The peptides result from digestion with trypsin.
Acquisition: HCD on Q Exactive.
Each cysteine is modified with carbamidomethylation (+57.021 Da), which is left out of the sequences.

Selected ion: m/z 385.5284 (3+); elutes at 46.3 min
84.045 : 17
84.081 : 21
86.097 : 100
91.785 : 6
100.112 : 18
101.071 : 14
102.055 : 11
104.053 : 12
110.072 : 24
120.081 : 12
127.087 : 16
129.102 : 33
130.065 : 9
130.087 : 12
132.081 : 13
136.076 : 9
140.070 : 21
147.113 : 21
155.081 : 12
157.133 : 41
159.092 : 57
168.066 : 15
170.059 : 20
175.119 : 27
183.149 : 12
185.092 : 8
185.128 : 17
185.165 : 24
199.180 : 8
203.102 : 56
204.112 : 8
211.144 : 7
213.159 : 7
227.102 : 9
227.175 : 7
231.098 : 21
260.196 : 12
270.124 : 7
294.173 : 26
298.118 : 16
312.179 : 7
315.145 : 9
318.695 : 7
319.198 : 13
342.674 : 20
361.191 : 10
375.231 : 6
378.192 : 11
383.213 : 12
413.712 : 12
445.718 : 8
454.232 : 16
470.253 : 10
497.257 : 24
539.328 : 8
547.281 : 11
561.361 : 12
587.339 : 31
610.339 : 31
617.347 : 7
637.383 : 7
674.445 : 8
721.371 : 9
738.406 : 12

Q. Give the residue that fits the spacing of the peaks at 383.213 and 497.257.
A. The observed gap, 114.044, agrees with the residue mass of asparagine (N), 114.043.

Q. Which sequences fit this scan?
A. TEWQLNAHR
Confidence in the match: near certain

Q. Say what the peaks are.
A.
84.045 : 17 Imm-E-H2O
84.081 : 21 unknown
86.097 : 100 Imm-L/I
91.785 : 6 unknown
100.112 : 18 unknown
101.071 : 14 Imm-Q
102.055 : 11 Imm-E
104.053 : 12 unknown
110.072 : 24 Imm-H
120.081 : 12 unknown
127.087 : 16 unknown
129.102 : 33 unknown
130.065 : 9 unknown
130.087 : 12 unknown
132.081 : 13 unknown
136.076 : 9 unknown
140.070 : 21 unknown
147.113 : 21 unknown
155.081 : 12 unknown
157.133 : 41 unknown
159.092 : 57 Imm-W
168.066 : 15 unknown
170.059 : 20 unknown
175.119 : 27 y1
183.149 : 12 unknown
185.092 : 8 unknown
185.128 : 17 unknown
185.165 : 24 unknown
199.180 : 8 unknown
203.102 : 56 a2
204.112 : 8 unknown
211.144 : 7 unknown
213.159 : 7 unknown
227.102 : 9 unknown
227.175 : 7 unknown
231.098 : 21 b2
260.196 : 12 unknown
270.124 : 7 unknown
294.173 : 26 unknown
298.118 : 16 unknown
312.179 : 7 y2
315.145 : 9 unknown
318.695 : 7 unknown
319.198 : 13 unknown
342.674 : 20 unknown
361.191 : 10 y6-NH3^2+
375.231 : 6 unknown
378.192 : 11 unknown
383.213 : 12 y3
413.712 : 12 unknown
445.718 : 8 unknown
454.232 : 16 y7-NH3^2+
470.253 : 10 unknown
497.257 : 24 y4
539.328 : 8 unknown
547.281 : 11 unknown
561.361 : 12 unknown
587.339 : 31 unknown
610.339 : 31 y5
617.347 : 7 unknown
637.383 : 7 unknown
674.445 : 8 unknown
721.371 : 9 y6-NH3
738.406 : 12 y6

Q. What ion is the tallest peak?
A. Peak at m/z 86.097, assigned Imm-L/I: the immonium ion of leucine or isoleucine.